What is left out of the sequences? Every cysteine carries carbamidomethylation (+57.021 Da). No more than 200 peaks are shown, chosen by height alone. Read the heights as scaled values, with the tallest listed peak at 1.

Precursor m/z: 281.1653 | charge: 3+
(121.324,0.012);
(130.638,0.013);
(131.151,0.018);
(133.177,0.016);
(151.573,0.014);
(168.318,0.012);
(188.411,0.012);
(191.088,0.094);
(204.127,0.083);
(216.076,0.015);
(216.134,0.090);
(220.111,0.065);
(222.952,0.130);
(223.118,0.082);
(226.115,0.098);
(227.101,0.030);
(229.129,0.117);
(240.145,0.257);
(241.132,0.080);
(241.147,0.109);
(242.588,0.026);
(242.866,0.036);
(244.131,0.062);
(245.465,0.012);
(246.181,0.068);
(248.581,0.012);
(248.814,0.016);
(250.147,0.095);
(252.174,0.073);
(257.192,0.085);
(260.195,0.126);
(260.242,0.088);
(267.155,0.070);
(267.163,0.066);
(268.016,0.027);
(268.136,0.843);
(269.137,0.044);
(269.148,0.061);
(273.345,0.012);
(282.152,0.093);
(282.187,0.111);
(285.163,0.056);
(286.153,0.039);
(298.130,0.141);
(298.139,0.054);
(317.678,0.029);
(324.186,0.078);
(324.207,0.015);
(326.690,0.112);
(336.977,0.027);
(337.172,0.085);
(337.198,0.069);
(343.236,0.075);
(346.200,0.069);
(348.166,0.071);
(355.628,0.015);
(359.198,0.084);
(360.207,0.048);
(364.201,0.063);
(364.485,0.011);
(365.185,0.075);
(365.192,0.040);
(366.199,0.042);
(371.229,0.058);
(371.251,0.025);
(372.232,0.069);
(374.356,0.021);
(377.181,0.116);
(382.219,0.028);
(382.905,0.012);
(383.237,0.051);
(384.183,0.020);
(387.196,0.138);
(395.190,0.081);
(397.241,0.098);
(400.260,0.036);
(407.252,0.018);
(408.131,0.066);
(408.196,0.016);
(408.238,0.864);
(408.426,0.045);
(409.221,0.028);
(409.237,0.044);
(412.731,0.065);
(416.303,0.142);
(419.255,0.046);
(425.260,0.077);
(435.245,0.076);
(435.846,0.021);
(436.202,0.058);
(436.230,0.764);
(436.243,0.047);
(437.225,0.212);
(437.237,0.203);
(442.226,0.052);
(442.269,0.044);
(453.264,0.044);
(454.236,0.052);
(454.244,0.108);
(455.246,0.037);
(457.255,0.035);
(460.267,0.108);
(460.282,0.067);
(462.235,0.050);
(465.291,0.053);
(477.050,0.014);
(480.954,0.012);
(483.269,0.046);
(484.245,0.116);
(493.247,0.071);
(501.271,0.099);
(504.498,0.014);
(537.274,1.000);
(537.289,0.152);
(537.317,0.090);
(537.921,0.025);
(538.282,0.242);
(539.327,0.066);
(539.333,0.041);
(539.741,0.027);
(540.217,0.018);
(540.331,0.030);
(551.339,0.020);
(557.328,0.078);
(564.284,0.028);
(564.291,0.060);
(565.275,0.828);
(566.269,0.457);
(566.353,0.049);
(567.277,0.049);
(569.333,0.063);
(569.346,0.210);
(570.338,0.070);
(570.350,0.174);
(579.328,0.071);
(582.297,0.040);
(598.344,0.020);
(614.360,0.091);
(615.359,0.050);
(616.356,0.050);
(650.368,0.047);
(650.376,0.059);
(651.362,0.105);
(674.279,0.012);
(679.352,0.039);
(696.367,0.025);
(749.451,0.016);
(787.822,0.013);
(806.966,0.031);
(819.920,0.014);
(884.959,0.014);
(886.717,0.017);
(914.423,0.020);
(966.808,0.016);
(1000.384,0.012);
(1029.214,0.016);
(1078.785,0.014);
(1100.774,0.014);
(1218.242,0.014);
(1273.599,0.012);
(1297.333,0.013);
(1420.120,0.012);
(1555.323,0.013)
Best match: QRPAEIK, probability 75%; something else, probability 25%
Interpreted peaks:
268.136 b2-NH3
565.275 b5-NH3
436.230 b4-NH3
437.237 b4-NH3 isotope
260.195 y2
557.328 y5
425.260 a4
435.245 b4-H2O
267.155 b2-H2O
460.282 y4
539.327 y5-H2O
564.291 b5-H2O
371.229 y3-H2O
285.163 b2
298.139 internal-PAE
454.236 internal-RPAE
269.137 b2-NH3 isotope
442.269 y4-H2O
453.264 b4
365.192 b3-NH3
582.297 b5
382.219 b3

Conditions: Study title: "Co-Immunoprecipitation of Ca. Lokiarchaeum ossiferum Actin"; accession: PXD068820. This one is from Candidatus Lokiarchaeum ossiferum. Recorded for this sample: material: formaldehyde-crosslinked cell lysate; treatment: anti-Lokiactin antibody pull-down; extract: immunoprecipitation, on-bead digest. The digest was prepared with trypsin. Source instrument: timsTOF HT.